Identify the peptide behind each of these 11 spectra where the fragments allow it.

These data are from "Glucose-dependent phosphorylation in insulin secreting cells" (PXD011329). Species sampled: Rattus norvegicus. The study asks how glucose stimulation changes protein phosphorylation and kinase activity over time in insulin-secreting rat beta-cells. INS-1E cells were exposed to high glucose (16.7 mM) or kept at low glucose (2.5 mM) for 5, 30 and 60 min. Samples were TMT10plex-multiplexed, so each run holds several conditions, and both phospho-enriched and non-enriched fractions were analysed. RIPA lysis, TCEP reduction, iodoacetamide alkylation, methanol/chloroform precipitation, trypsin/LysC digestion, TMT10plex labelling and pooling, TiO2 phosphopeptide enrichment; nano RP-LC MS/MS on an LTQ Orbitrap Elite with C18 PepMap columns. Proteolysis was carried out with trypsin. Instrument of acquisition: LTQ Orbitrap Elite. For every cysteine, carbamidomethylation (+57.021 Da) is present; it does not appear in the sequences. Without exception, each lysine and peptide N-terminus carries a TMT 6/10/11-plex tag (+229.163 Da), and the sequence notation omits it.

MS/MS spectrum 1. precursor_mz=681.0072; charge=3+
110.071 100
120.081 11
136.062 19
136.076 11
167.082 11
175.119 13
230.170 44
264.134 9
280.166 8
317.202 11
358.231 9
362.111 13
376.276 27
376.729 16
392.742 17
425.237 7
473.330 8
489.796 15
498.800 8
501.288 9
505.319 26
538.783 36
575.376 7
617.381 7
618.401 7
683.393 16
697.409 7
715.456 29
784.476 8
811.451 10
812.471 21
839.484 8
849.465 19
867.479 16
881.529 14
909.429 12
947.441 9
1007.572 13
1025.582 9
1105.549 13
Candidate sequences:
1) SPSLS[Phospho]PSPPS[Phospho]PIEK: probable
Formula: C79[13C]8H145N17[15N]2O32P2
Marked peaks:
230.170,intact tag
317.202,b1
358.231,y4(2+)
362.111,internal PPS[Phospho]
376.276,y1
392.742,y5-H3PO4(2+)
489.796,y7-H3PO4(2+)
501.288,b3
505.319,y2
538.783,y7(2+)
618.401,y3
683.393,b5-H3PO4
715.456,y4
784.476,y5-H3PO4
867.479,b7-H3PO4
881.529,y6-H3PO4
947.441,b7-H2O

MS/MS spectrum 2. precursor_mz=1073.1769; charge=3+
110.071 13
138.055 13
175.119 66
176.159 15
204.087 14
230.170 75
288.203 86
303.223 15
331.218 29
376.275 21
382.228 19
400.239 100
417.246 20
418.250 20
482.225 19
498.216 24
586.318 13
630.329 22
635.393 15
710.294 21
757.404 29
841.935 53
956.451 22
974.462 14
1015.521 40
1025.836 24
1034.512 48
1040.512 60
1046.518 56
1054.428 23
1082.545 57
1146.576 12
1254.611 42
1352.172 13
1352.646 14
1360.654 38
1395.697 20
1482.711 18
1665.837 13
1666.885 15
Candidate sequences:
1) TS[Phospho]PDSEQPPASEPVWERPWSVEEIR: probable
Formula: C136[13C]4H211N35[15N]O49P
Marked peaks:
175.119,y1
230.170,intact tag
288.203,y2
303.223,a1
331.218,b1
400.239,b2-H3PO4
417.246,y3
482.225,internal PPASE
498.216,b2
586.318,y9(2+)
710.294,b4
841.935,y13(2+)
956.451,b7-H3PO4
1015.521,y8
1040.512,prec-H3PO4(3+)
1054.428,b7
1082.545,y18(2+)
1146.576,y19(2+)
1254.611,y21(2+)
1360.654,y23(2+)
1665.837,y13-NH3

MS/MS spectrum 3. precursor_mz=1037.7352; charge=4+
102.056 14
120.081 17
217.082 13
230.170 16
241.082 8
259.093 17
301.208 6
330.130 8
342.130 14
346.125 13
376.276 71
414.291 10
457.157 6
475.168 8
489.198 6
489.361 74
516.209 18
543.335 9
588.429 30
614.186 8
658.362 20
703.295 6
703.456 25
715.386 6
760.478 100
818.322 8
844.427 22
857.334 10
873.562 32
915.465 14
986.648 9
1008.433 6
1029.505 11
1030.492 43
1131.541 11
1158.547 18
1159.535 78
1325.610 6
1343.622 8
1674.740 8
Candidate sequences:
1) ALENGEADEPSFSDPEDFVDDVS[Phospho]EEELLGDVLK: outside chance
2) ALENGEADEPSFS[Phospho]DPEDFVDDVSEEELLGDVLK: outside chance
3) ALENGEADEPS[Phospho]FSDPEDFVDDVSEEELLGDVLK: outside chance
The site of the modification is ambiguous.
Marked peaks (first sequence):
102.056,imm E
120.081,imm F
230.170,intact tag
241.082,internal EE-H2O
259.093,internal EE
301.208,b1
330.130,internal VDD
342.130,internal DEP
376.276,y1
414.291,b2
457.157,internal DPED
489.198,internal PEDF
489.361,y2
543.335,b3
588.429,y3
703.295,internal PEDFVD
703.456,y4
760.478,y5
873.562,y6
986.648,y7
1029.505,b8
1158.547,b9
1325.610,b11-NH3
1674.740,b14-NH3

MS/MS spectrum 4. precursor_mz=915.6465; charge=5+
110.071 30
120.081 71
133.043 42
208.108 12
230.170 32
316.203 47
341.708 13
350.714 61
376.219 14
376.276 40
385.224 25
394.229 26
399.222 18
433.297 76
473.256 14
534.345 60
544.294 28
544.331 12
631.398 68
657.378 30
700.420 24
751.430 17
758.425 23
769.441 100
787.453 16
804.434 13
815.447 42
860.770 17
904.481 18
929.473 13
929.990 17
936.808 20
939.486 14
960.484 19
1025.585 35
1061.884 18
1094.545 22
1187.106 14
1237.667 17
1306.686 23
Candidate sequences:
1) NEAITGPLPDS[Phospho]PKPMGIDHAIDALSSDFTCSS[Phospho]PTGK: probable
Formula: C183[13C]12H314N45[15N]3O69P2S2
Marked peaks:
110.071,imm H
120.081,imm F
133.043,imm C(cam)
230.170,intact tag
316.203,y4(2+)
350.714,y5-H3PO4(2+)
376.276,y1
394.229,y6-H3PO4(2+)
433.297,y2
473.256,b2
534.345,y3
544.294,b3
631.398,y4
657.378,b4
700.420,y5-H3PO4
758.425,b5
787.453,y6-H3PO4
815.447,b6
860.770,b20(3+)
929.990,b13(2+)
936.808,b22(3+)
960.484,b23(3+)
1025.585,b8
1094.545,b27(3+)
1237.667,b10
1306.686,b11-H3PO4

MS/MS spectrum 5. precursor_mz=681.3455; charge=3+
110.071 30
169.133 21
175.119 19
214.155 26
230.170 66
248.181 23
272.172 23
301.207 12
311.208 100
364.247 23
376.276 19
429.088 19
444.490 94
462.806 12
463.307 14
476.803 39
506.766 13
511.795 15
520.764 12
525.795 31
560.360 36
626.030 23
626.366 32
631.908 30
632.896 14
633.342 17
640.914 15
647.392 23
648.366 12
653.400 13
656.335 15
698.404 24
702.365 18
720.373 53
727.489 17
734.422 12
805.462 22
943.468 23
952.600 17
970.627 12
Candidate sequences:
1) AASSSSPGS[Phospho]PVASSPSK: secure
Formula: C77[13C]8H143N20[15N]2O33P
Marked peaks:
230.170,intact tag
272.172,y3-NH3(2+)
301.207,b1
376.276,y1
463.307,y2
560.360,y3
633.342,b5
647.392,y4
702.365,b6-H2O
720.373,b6
734.422,y5
805.462,y6
943.468,b9-H3PO4

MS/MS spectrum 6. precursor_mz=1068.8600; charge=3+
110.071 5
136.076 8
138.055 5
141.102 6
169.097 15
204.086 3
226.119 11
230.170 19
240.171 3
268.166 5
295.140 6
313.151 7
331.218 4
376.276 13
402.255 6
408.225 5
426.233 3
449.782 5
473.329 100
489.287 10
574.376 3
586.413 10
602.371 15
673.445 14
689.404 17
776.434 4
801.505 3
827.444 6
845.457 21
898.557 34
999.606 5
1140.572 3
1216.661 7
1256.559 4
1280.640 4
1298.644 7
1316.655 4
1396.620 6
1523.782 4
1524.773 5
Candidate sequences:
1) TASISSS[Phospho]PSEGTPAVGSYGCTPQSLPK: probable
Formula: C128[13C]8H221N32[15N]2O50PS
Marked peaks:
136.076,imm Y
141.102,internal PA-CO
169.097,internal PA
226.119,internal PQ
230.170,intact tag
268.166,internal PAV
295.140,internal PQS-H2O
313.151,internal PQS
331.218,b1
376.276,y1
402.255,b2
426.233,internal PQSL
449.782,y6(2+)
473.329,y2
489.287,b3
574.376,a4
586.413,y3
602.371,b4
673.445,y4
689.404,b5
776.434,b6
801.505,y5
845.457,b7-H3PO4
898.557,y6
999.606,y7
1216.661,y9
1256.559,b10
1316.655,b12-H3PO4
1396.620,b12-H2O
1523.782,y12
1524.773,y12 isotope

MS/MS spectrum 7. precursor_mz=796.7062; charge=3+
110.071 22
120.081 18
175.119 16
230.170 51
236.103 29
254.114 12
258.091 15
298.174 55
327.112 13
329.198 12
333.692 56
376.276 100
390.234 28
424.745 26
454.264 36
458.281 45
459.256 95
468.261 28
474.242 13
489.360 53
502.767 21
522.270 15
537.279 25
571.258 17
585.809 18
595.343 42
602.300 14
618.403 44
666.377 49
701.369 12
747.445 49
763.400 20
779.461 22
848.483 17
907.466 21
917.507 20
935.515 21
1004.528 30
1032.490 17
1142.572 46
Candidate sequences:
1) LDHALS[Phospho]SPSS[Phospho]PCEEIK: favoured
2) LDHALSS[Phospho]PSS[Phospho]PCEEIK: outside chance
3) LDHALS[Phospho]SPS[Phospho]SPCEEIK: outside chance
The site of the modification is ambiguous.
Marked peaks (first sequence):
110.071,imm H
230.170,intact tag
258.091,internal PC
298.174,b3(2+)
333.692,b4(2+)
376.276,y1
390.234,b5(2+)
424.745,b6-H3PO4(2+)
458.281,b2
468.261,b7-H3PO4(2+)
489.360,y2
502.767,y6(2+)
537.279,y7-H3PO4(2+)
595.343,b3
618.403,y3
666.377,b4
747.445,y4
779.461,b5
848.483,b6-H3PO4
935.515,b7-H3PO4
1004.528,y6

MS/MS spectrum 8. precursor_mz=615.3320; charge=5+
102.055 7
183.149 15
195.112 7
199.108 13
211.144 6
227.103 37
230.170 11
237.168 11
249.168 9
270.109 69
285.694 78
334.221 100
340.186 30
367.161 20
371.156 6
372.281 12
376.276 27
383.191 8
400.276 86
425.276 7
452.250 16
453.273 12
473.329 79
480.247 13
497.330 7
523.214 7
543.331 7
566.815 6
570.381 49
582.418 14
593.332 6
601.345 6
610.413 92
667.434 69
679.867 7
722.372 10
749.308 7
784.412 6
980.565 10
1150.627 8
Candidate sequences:
1) GIPLPTGDTS[Phospho]PEPELLPGDPLPPPK: favoured
2) GIPLPTGDT[Phospho]SPEPELLPGDPLPPPK: outside chance
The site of the modification is ambiguous.
Marked peaks (first sequence):
102.055,imm E
183.149,internal IP-CO
195.112,internal PP
199.108,internal PT
211.144,internal IP
227.103,internal PE
230.170,intact tag
237.168,y2(2+)
270.109,internal PGD
285.694,y3(2+)
334.221,y4(2+)
340.186,internal PEL
367.161,internal PGDP
371.156,internal PTGD
372.281,a2
376.276,y1
383.191,internal LPGD
400.276,b2
453.273,internal PELL
473.329,y2
480.247,internal PGDPL
497.330,b3
570.381,y3
582.418,a4
610.413,b4
667.434,y4
980.565,b8
1150.627,b10-H3PO4

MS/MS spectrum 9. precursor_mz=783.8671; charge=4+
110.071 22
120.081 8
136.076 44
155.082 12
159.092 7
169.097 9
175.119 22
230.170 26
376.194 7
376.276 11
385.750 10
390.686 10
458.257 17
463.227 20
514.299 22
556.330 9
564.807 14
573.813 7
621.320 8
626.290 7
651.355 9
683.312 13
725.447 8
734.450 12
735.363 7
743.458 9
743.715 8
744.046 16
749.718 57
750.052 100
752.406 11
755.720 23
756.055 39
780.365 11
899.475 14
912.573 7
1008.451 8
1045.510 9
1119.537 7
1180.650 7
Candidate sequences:
1) SSSM[Oxidation]ELHGEGNQEPGS[Phospho]PALFTHPLER: outside chance
2) SS[Phospho]SM[Oxidation]ELHGEGNQEPGSPALFTHPLER: outside chance
3) SSS[Phospho]M[Oxidation]ELHGEGNQEPGSPALFTHPLER: outside chance
4) S[Phospho]SSM[Oxidation]ELHGEGNQEPGSPALFTHPLER: outside chance
The site of the modification is ambiguous.
Marked peaks (first sequence):
110.071,imm H
120.081,imm F
175.119,y1
230.170,intact tag
514.299,y4
651.355,y5
752.406,y6
899.475,y7
1180.650,y10

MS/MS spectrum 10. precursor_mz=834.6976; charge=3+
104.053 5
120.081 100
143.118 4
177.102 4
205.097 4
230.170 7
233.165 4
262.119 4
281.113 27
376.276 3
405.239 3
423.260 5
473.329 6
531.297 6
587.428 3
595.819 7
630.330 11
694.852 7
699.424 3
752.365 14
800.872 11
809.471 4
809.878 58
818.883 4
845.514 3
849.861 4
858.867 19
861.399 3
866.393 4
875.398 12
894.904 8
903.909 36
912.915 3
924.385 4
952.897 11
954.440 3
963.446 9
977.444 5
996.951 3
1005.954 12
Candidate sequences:
1) KEESEES[Phospho]EDDMGFGLFD: favoured
2) KEESEES[Phospho]DEDMGFGLFD: outside chance
More than one sequence is compatible with the scan.
Marked peaks (first sequence):
104.053,imm M
120.081,imm F
177.102,internal GF-CO
205.097,internal GF
230.170,intact tag
262.119,internal GFG
281.113,y2
423.260,b3(2+)
531.297,b5(2+)
587.428,b1
595.819,b6(2+)
630.330,b7-H3PO4(2+)
694.852,b8-H3PO4(2+)
752.365,b9-H3PO4(2+)
809.878,b10-H3PO4(2+)
845.514,b3
849.861,b10-H2O(2+)
858.867,b10(2+)
875.398,b11-H3PO4(2+)
903.909,b12-H3PO4(2+)
924.385,b11(2+)
952.897,b12(2+)
977.444,b13-H3PO4(2+)
1005.954,b14-H3PO4(2+)

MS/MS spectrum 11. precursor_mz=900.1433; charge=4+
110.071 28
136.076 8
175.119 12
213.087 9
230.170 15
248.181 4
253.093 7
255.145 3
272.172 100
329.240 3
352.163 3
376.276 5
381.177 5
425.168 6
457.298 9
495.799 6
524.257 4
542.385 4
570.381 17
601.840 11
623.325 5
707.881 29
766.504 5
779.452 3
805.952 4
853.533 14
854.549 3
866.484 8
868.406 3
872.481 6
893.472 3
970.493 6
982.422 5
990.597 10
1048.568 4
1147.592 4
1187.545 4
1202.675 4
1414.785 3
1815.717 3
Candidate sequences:
1) VQIPVSHPDPDPVSDNEDDSY[Phospho]DEDVHDPR: uncertain
2) VQIPVSHPDPDPVS[Phospho]DNEDDSYDEDVHDPR: outside chance
3) VQIPVSHPDPDPVSDNEDDS[Phospho]YDEDVHDPR: outside chance
The site of the modification is ambiguous.
Marked peaks (first sequence):
110.071,imm H
136.076,imm Y
175.119,y1
213.087,internal PD
230.170,intact tag
253.093,internal HD
255.145,y2-NH3
272.172,y2
329.240,b1
352.163,internal DVH
425.168,internal PDPD
457.298,b2
495.799,b7(2+)
524.257,y4
542.385,a3
570.381,b3
601.840,b9(2+)
623.325,y5
707.881,b11(2+)
766.504,b5
853.533,b6
982.422,y8
990.597,b7
1202.675,b9